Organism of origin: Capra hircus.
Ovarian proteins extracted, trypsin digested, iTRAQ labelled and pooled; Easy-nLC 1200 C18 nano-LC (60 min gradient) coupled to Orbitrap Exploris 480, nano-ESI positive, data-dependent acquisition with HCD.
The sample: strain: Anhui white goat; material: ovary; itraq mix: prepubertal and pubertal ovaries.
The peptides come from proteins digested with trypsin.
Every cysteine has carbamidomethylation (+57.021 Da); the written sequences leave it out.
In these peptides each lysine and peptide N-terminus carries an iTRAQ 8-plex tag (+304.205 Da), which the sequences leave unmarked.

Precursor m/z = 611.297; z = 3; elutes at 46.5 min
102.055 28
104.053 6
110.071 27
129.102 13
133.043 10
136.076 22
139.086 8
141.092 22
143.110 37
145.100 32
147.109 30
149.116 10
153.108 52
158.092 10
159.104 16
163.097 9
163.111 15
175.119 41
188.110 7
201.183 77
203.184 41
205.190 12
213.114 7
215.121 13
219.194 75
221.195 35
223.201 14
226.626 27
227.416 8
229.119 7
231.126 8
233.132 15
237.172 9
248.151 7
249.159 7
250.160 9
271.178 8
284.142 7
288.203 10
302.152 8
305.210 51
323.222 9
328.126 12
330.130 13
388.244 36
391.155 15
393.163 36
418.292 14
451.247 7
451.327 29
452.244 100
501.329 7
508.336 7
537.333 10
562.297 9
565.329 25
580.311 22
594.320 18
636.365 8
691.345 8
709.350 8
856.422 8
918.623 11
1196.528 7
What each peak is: [(102.055, "Imm-E"), (104.053, "Imm-M"), (136.076, "Imm-Y"), (158.092, "y1-17"), (175.119, "y1"), (271.178, "y2-17"), (288.203, "y2"), (452.244, "b1"), (537.333, "a2"), (562.297, "y4-18"), (565.329, "b2"), (580.311, "y4"), (636.365, "b3"), (691.345, "y5-18"), (709.350, "y5"), (856.422, "y6"), (1196.528, "y9")]
Proposed sequence: M(+15.99)LANEN(-17.03)FEEYLR (speculative) or M(+15.99)LAN(-17.03)ENFEEYLR (speculative)
Too few site-determining ions to place the modification firmly.